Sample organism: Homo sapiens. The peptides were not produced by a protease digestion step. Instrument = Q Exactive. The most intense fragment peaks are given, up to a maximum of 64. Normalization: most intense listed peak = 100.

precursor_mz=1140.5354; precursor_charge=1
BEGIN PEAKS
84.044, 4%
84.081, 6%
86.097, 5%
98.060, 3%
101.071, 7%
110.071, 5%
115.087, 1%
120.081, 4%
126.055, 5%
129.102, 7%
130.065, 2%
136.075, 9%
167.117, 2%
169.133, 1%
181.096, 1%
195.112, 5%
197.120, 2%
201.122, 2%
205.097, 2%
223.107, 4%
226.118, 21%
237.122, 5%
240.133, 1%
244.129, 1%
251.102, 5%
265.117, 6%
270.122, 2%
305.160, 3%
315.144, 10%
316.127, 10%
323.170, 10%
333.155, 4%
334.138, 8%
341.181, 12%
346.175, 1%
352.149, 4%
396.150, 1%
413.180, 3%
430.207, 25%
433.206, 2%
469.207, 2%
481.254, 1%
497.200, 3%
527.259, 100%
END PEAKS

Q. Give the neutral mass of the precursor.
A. Multiplying (m/z − 1.00728) by 1 gives a neutral mass of 1139.528 Da.

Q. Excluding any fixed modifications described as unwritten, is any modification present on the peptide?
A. Nope.

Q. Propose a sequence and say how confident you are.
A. TYSYVPPQW, probability 0.99

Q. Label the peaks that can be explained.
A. 205.10 y1; 333.16 y2; 430.21 y3; 527.26 y4; 265.12 b2; 352.15 b3; 315.14 y2-H2O; 497.20 b4-H2O; 237.12 a2; 167.12 int. PP-CO; 195.11 int. PP; 223.11 int. YS-CO; 226.12 int. PQ; 251.10 int. YS; 323.17 int. PPQ; 84.04 immonium Q-NH3; 101.07 immonium Q; 136.08 immonium Y

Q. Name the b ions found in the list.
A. b2 and b3.

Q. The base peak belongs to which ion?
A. m/z 527.259, ion y4, the last 4 residues (PPQW), charge 1+.